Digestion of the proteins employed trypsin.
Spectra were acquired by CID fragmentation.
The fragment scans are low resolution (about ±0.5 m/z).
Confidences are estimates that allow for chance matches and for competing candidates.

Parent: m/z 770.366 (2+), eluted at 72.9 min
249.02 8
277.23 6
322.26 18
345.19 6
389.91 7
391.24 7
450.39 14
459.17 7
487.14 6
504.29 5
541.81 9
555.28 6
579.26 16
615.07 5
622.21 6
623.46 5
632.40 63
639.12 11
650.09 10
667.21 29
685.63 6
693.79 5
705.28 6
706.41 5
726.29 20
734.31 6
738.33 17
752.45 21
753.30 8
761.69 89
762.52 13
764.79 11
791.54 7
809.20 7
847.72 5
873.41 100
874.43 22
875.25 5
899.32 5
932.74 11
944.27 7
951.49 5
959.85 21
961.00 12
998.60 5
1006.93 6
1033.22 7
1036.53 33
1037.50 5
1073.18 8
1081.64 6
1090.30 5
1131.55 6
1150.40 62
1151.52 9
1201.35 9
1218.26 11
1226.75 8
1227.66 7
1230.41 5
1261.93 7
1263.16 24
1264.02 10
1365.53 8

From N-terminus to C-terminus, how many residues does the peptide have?
11 residues in total.

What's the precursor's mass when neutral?
The expression (m/z − 1.00728) × 2 evaluates to 1538.717 Da.

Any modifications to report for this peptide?
Yes, the following: oxidation on M7.

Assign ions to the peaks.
[(322.26, "y2+"), (450.39, "y3+"), (579.26, "y4+"), (726.29, "y5+"), (873.41, "y6+"), (1036.53, "y7+"), (1150.40, "y8+"), (632.40, "y9++"), (277.23, "b2+"), (504.29, "b4+"), (667.21, "b5+"), (1090.30, "b8+"), (1365.53, "b10+"), (487.14, "b4-NH3+"), (944.27, "b7-NH3+"), (1201.35, "b9-NH3+"), (249.02, "a2+"), (761.69, "precursor-H2O++"), (874.43, "y6+ iso1"), (1037.50, "y7+ iso1"), (1151.52, "y8+ iso1")]

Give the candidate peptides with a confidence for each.
YLLNYFM(+15.99)EQFR (confidence 0.99)